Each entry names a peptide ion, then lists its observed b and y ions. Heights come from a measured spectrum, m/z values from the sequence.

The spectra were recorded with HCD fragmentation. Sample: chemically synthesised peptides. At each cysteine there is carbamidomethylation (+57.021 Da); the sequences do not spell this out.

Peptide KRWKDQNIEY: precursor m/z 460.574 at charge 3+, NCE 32
    mz[182.081] = 100 y1
    mz[285.203] = 6 b2
    mz[311.124] = 2 y2
    mz[357.706] = 3 b5 2+
    mz[421.735] = 8 b6 2+
    mz[471.283] = 3 b3
    mz[478.757] = 63 b7 2+
    mz[535.299] = 52 b8 2+
    mz[599.378] = 5 b4
    mz[599.820] = 28 b9 2+
    mz[714.405] = 10 b5
    mz[842.463] = 6 b6
    mz[956.506] = 8 b7

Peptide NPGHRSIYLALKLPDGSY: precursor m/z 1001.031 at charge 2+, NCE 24
    mz[538.214] = 100 y5
    mz[651.298] = 43 y6
    mz[675.886] = 29 b12 2+
    mz[732.428] = 71 b13 2+
    mz[779.393] = 14 y7
    mz[838.468] = 71 b15 2+
    mz[895.483] = 29 y16 2+
    mz[910.494] = 29 b17 2+
    mz[1350.764] = 29 b12
    mz[1463.848] = 43 b13

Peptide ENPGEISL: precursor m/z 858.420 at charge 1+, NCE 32
    mz[132.102] = 7 y1
    mz[219.134] = 6 y2
    mz[244.093] = 24 b2
    mz[332.218] = 6 y3
    mz[398.167] = 13 b4
    mz[527.210] = 28 b5
    mz[615.335] = 100 y6
    mz[640.294] = 14 b6
    mz[727.326] = 8 b7

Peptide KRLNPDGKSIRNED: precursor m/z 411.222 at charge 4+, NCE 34
    mz[134.045] = 52 y1
    mz[199.647] = 2 b3 2+
    mz[256.669] = 5 b4 2+
    mz[285.203] = 10 b2
    mz[305.195] = 7 b5 2+
    mz[362.709] = 29 b6 2+
    mz[377.130] = 1 y3
    mz[377.519] = 74 y10 3+
    mz[391.219] = 10 b7 2+
    mz[398.287] = 48 b3
    mz[422.586] = 9 b11 3+
    mz[431.225] = 11 y7 2+
    mz[455.267] = 18 b8 2+
    mz[459.736] = 61 y8 2+
    mz[460.600] = 6 b12 3+
    mz[498.783] = 5 b9 2+
    mz[503.615] = 9 b13 3+
    mz[505.262] = 12 y13 3+
    mz[512.330] = 46 b4
    mz[517.249] = 51 y9 2+
    mz[533.231] = 59 y4
    mz[565.775] = 83 y10 2+
    mz[609.383] = 1 b5
    mz[622.797] = 2 y11 2+
    mz[646.315] = 37 y5
    mz[724.410] = 11 b6
    mz[733.348] = 100 y6
    mz[781.432] = 9 b7
    mz[861.442] = 2 y7
    mz[918.464] = 13 y8
    mz[1033.491] = 6 y9

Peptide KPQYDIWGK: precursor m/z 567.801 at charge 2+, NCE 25
    mz[147.113] = 23 y1
    mz[204.134] = 65 y2
    mz[226.155] = 22 b2
    mz[354.214] = 7 b3
    mz[390.214] = 27 y3
    mz[455.227] = 2 y7 2+
    mz[466.237] = 2 b7 2+
    mz[494.748] = 3 b8 2+
    mz[503.298] = 38 y4
    mz[503.753] = 100 y8 2+
    mz[517.277] = 3 b4
    mz[618.325] = 6 y5
    mz[632.304] = 33 b5
    mz[745.388] = 29 b6
    mz[781.388] = 17 y6
    mz[909.446] = 21 y7
    mz[931.467] = 38 b7
    mz[988.489] = 23 b8
    mz[1006.499] = 85 y8

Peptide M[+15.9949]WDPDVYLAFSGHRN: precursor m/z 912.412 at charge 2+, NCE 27
    mz[289.162] = 7 y2
    mz[334.122] = 67 b2
    mz[426.221] = 4 y3
    mz[449.149] = 82 b3
    mz[483.242] = 13 y4
    mz[570.274] = 27 y5
    mz[582.301] = 4 y10 2+
    mz[661.229] = 7 b5
    mz[688.341] = 64 y12 2+
    mz[717.343] = 31 y6
    mz[745.855] = 22 y13 2+
    mz[760.297] = 16 b6
    mz[788.380] = 44 y7
    mz[846.385] = 7 b14 2+
    mz[901.464] = 31 y8
    mz[923.360] = 11 b7
    mz[1036.444] = 7 b8
    mz[1064.527] = 49 y9
    mz[1107.482] = 4 b9
    mz[1163.596] = 18 y10
    mz[1254.550] = 4 b10
    mz[1278.623] = 9 y11
    mz[1375.675] = 100 y12
    mz[1490.702] = 20 y13

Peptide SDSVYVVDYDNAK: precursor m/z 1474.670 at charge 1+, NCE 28
    mz[290.098] = 6 b3
    mz[332.193] = 28 y3
    mz[389.167] = 23 b4
    mz[447.220] = 34 y4
    mz[552.230] = 40 b5
    mz[610.283] = 100 y5
    mz[651.298] = 45 b6
    mz[725.310] = 84 y6
    mz[750.367] = 20 b7
    mz[824.378] = 66 y7
    mz[865.394] = 11 b8
    mz[923.447] = 37 y8
    mz[1028.457] = 9 b9
    mz[1086.510] = 39 y9
    mz[1143.484] = 7 b10
    mz[1185.579] = 10 y10
    mz[1272.611] = 28 y11
    mz[1328.564] = 13 b12

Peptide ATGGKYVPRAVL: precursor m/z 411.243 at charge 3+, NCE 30
    mz[132.102] = 17 y1
    mz[173.092] = 14 b2
    mz[278.184] = 5 y5 2+
    mz[415.230] = 6 b5
    mz[458.309] = 4 y4
    mz[465.761] = 8 b9 2+
    mz[473.298] = 6 y8 2+
    mz[501.280] = 10 b10 2+
    mz[530.319] = 17 y10 2+
    mz[550.814] = 8 b11 2+
    mz[555.361] = 100 y5
    mz[578.293] = 13 b6
    mz[580.843] = 20 y11 2+
    mz[654.430] = 23 y6
    mz[677.362] = 2 b7
    mz[817.493] = 36 y7

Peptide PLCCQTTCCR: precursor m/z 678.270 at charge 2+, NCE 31
    mz[175.119] = 6 y1
    mz[211.144] = 32 b2
    mz[335.150] = 8 y2
    mz[371.175] = 24 b3
    mz[493.186] = 3 y7 2+
    mz[495.180] = 13 y3
    mz[531.205] = 4 b4
    mz[573.201] = 27 y8 2+
    mz[596.228] = 22 y4
    mz[629.743] = 8 y9 2+
    mz[659.264] = 4 b5
    mz[697.276] = 36 y5
    mz[760.312] = 3 b6
    mz[825.334] = 31 y6
    mz[985.365] = 58 y7
    mz[1145.396] = 100 y8
    mz[1258.479] = 27 y9

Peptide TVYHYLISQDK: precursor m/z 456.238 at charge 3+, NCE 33
    mz[147.113] = 20 y1
    mz[201.123] = 25 b2
    mz[262.140] = 41 y2
    mz[332.658] = 2 b5 2+
    mz[364.187] = 1 b3
    mz[390.198] = 12 y3
    mz[477.230] = 100 y4
    mz[501.246] = 16 b4
    mz[502.264] = 83 y8 2+
    mz[583.796] = 30 y9 2+
    mz[590.314] = 48 y5
    mz[633.330] = 8 y10 2+
    mz[664.309] = 16 b5
    mz[703.398] = 43 y6
    mz[777.393] = 10 b6
    mz[866.462] = 82 y7
    mz[1003.521] = 7 y8

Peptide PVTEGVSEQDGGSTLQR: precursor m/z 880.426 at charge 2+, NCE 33
    mz[175.119] = 12 y1
    mz[197.128] = 41 b2
    mz[298.176] = 31 b3
    mz[303.178] = 9 y2
    mz[416.262] = 6 y3
    mz[427.219] = 17 b4
    mz[484.240] = 23 b5
    mz[517.309] = 6 y4
    mz[583.309] = 14 b6
    mz[589.276] = 1 y11 2+
    mz[604.341] = 6 y5
    mz[661.363] = 6 y6
    mz[667.321] = 2 y13 2+
    mz[670.341] = 4 b7
    mz[718.384] = 62 y7
    mz[782.366] = 4 y15 2+
    mz[799.383] = 2 b8
    mz[833.411] = 31 y8
    mz[927.442] = 3 b9
    mz[961.470] = 34 y9
    mz[1042.469] = 4 b10
    mz[1090.512] = 24 y10
    mz[1177.544] = 100 y11
    mz[1276.613] = 17 y12
    mz[1333.634] = 44 y13
    mz[1462.677] = 16 y14
    mz[1563.724] = 24 y15
    mz[1662.793] = 1 y16

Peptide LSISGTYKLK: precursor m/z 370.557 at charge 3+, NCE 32
    mz[147.113] = 16 y1
    mz[201.123] = 47 b2
    mz[260.197] = 16 y2
    mz[326.705] = 3 y5 2+
    mz[355.216] = 3 y6 2+
    mz[388.292] = 22 y3
    mz[398.732] = 9 y7 2+
    mz[551.355] = 16 y4
    mz[652.403] = 9 y5
    mz[709.424] = 28 y6
    mz[796.456] = 100 y7